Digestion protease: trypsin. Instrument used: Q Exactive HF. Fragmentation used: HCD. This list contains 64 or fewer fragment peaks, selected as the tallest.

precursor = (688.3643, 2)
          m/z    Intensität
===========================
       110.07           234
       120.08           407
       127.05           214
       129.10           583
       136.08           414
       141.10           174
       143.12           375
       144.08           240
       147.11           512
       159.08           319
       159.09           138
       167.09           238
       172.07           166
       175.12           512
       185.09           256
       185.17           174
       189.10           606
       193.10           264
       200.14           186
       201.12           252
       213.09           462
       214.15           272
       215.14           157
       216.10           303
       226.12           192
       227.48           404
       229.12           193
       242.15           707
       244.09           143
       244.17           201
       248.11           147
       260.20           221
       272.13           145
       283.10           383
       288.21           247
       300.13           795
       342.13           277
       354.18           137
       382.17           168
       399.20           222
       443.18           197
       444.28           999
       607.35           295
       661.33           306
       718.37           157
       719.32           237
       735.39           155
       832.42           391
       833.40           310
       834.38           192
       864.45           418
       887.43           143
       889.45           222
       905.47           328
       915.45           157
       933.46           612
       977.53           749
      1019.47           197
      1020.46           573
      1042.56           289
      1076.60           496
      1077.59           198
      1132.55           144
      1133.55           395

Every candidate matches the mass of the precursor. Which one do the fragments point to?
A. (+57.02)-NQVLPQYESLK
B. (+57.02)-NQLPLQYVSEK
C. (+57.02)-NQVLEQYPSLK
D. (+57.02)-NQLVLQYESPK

C. The counts of b and y ions that match are 8 for A, 4 for B, 11 for C and 7 for D.

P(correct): 85%
Interpreted peaks: 444.28 y4+ | 300.13 b2+ | 977.53 y8+ | 129.10 y1-H2O+ | 147.11 y1+ | 1076.60 y9+ | 864.45 y7+ | 136.08 imm Y | 283.10 b2-NH3+ | 607.35 y5+ | 144.08 a1+ | 399.20 b3+ | 260.20 y2+ | 382.17 b3-NH3+ | 172.07 b1+ | 718.37 y6-NH3+ | 735.39 y6+ | 272.13 a2+